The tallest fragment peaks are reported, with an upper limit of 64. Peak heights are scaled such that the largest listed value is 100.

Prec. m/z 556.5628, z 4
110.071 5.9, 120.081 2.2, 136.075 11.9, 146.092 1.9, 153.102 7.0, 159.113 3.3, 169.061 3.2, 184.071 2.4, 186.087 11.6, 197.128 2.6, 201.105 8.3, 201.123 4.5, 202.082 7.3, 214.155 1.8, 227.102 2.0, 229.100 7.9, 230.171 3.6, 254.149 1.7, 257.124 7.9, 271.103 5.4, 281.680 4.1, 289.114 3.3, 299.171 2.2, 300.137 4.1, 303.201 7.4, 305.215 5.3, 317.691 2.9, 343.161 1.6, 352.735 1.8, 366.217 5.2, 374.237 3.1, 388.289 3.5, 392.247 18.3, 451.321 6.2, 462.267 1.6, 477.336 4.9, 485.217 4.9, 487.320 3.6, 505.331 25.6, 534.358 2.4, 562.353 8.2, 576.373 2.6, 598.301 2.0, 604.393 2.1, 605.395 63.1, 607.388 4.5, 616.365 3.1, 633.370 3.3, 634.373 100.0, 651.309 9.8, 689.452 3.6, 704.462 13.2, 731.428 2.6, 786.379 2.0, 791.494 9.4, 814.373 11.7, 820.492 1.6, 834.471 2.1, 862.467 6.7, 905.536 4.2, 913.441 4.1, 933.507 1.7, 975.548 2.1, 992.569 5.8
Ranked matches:
- [TMTpro]-SLEPMAGQLSNSVAT[Dehydrated]K[TMTpro] - fairly confident, 90%
Modifications: a TMTpro tag on the N-terminus, dehydration on T15 and a TMTpro tag on K16
Precursor error: -0.2 ppm
Backbone bonds with an ion: 13 of 15
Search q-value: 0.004
Organism: Homo sapiens
Observed mass: 2222.222 Da
Peak assignments: int(SN-18) at 184.071; int(GQ) at 186.087; int(PM-28) at 201.105; int(LS) at 201.123; int(SN) at 202.082; int(EP) at 227.102; int(PM) at 229.100; int(VAT[Dehydrated]) at 254.149; int(AGQ) at 257.124; int(SNS-18) at 271.103; int(SNS) at 289.114; int(GQL) at 299.171; int(PMA) at 300.137; y3^2 at 303.201; tag ion at 305.215; y4^2 at 352.735; b1 at 392.247; y1 at 451.321; a2 at 477.336; int(PMAGQ) at 485.217; b2-18 at 487.320; b2 at 505.331; y2 at 534.358; int(PMAGQL) at 598.301; y3 at 605.395; b3-18 at 616.365; b3 at 634.373; y4 at 704.462; b4 at 731.428; y5 at 791.494; a5 at 834.471; b5 at 862.467; y6 at 905.536; b6 at 933.507; y7-17 at 975.548; y7 at 992.569

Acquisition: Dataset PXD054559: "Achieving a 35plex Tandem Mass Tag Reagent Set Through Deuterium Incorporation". This sample is of Homo sapiens origin. Sample conditions: material: cells. Cleavage enzyme: trypsin. For these spectra the fragmentation method was HCD.